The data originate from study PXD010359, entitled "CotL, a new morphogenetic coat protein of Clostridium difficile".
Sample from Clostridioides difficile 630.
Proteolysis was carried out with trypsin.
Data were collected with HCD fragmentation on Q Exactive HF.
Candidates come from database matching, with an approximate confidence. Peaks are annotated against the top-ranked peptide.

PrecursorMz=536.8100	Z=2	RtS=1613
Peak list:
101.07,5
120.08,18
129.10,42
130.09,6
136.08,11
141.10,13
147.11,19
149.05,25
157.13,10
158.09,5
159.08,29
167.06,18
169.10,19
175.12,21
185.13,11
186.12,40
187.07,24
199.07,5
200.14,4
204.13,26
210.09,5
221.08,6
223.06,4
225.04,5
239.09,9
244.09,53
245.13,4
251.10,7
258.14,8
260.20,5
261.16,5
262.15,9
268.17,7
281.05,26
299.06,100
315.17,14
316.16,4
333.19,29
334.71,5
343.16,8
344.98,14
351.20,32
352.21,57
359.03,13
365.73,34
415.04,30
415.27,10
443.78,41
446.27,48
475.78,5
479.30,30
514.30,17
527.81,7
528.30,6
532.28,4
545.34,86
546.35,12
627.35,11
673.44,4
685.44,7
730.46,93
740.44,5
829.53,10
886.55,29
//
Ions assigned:
ion	m/z
y1	175.12
y2	262.15
y3	333.19
y4	446.27
y5	545.34
y6	730.46
y6^2	365.73
y7	829.53
y7^2	415.27
y8	886.55
y8^2	443.78
y9^2	479.30
b2	187.07
b3	244.09
b4	343.16
b6	627.35
b7	740.44
y1-NH3	158.09
y2-NH3	245.13
y3-NH3	316.16
a2	159.08
a4	315.17
precursor-H2O^2	527.81
precursor-NH3^2	528.30
int(IA-CO)	157.13
int(IA)	185.13
Likeliest peptide: DAGVK(+57.02)VIASR - 90%
PTMs: carbamidomethylation on K5; Chemical formula: C45H81N15O15; Precursor mass error: +1.7 ppm; Explained intensity: 50%; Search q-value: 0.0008; Observed mass: 1071.605 Da; Order taken from the database: none